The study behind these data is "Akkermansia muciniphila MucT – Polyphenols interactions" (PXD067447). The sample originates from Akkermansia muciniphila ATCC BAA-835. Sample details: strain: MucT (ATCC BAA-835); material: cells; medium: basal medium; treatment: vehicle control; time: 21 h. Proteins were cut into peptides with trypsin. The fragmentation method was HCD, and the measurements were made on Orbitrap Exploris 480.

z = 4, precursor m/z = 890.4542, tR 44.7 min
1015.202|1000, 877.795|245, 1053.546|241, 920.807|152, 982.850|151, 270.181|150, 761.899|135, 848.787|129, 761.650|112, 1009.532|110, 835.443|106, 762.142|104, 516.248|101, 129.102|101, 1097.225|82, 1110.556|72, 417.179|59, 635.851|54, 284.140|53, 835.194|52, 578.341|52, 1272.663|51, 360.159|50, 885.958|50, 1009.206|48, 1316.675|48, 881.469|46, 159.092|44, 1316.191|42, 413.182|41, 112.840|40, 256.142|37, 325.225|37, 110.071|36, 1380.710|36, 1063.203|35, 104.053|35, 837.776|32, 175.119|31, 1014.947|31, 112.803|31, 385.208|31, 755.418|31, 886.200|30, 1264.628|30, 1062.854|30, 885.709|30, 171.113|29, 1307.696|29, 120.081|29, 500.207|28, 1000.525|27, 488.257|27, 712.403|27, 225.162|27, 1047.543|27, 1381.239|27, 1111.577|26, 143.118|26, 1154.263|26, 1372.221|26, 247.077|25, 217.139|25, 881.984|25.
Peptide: VGLMDPWESPYYIILNANPDDRTPRVQVGSR
Probability: 0.90
Mods: none
Chemical formula: C158H244N44O48S
Monoisotopic mass: 3557.7725 Da
Precursor error: +4.3 ppm
Share of listed intensity explained: 66%
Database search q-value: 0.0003
Protein: Prepilin-type N-terminal cleavage/methylation domain-containing protein (Amuc_0745, B2UQ46)
Position in protein: 146-176
Species: Akkermansia muciniphila
Measured neutral mass: 3557.788 Da
Order taken from the database: V1-L3, P10-D20, R22-S30
Peak annotations: 175.119 y1 +R; 578.341 y10²⁺; 635.851 y11²⁺ +D; 1272.663 y22²⁺; 848.787 y22³⁺; 1316.191 y23²⁺ +S; 877.795 y23³⁺; 1380.710 y24²⁺ +E; 920.807 y24³⁺; 982.850 y25³⁺ +W; 1015.202 y26³⁺ +P; 1053.546 y27³⁺ +D; 1097.225 y28³⁺ +M; 270.181 b3 +VGL; 516.248 b5 +MD; 1307.696 y23-NH3²⁺; 129.102 a2; 488.257 a5; 885.958 precursor-H2O⁴⁺; 886.200 precursor-NH3⁴⁺; 143.118 int GL-CO; 171.113 int GL; 247.077 int MD; 284.140 int PW; 360.159 int LMD; 413.182 int PWE; 417.179 int GLMD; 104.053 imm M; 159.092 imm W